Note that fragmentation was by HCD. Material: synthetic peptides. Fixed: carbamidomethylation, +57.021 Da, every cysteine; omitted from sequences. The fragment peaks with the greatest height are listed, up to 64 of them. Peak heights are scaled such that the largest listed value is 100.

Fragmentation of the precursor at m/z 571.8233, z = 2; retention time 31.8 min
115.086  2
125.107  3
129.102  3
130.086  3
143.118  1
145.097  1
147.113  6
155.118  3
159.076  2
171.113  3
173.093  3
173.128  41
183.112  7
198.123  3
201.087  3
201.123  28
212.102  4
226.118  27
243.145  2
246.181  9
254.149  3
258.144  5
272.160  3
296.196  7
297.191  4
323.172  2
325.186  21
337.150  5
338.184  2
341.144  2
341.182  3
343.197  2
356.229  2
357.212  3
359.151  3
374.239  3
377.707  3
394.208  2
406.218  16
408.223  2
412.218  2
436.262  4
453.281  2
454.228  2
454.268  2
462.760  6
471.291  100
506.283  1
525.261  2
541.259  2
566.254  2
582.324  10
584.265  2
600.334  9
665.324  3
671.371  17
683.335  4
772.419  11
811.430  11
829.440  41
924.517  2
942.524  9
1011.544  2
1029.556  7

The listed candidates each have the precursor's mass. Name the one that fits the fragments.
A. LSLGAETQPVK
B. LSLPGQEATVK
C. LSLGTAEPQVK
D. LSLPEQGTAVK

C
In terms of matched b and y ions, the counts are 8 for A, 7 for B, 11 for C and 6 for D.

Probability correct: 0.99
Ions assigned: y4 at 471.291 | a2 at 173.128 | y8 at 829.440 | b2 at 201.123 | internal PQ at 226.118 | internal PQV at 325.186 | y6 at 671.371 | y8-H2O²⁺ at 406.218 | y7 at 772.419 | y8-H2O at 811.430 | y5-H2O at 582.324 | y2 at 246.181 | y5 at 600.334 | y9 at 942.524 | y10 at 1029.556 | b2-H2O at 183.112 | b3-H2O at 296.196 | y9-H2O²⁺ at 462.760 | y1 at 147.113 | internal SLG at 258.144 | internal LG at 171.113 | internal LGT-H2O at 254.149 | y3-NH3 at 357.212 | internal AE at 201.087 | y3 at 374.239 | y1-H2O at 129.102 | internal TA at 173.093 | y1-NH3 at 130.086 | internal PQ-CO at 198.123 | internal LGT at 272.160 | y7-H2O²⁺ at 377.707 | y10-H2O at 1011.544 | y4-H2O at 453.281 | internal LGTA at 343.197 | y9-H2O at 924.517 | internal EPQV at 454.228 | y3-H2O at 356.229 | b5-H2O at 454.268 | internal GT at 159.076 | internal TA-CO at 145.097 | internal LG-CO at 143.118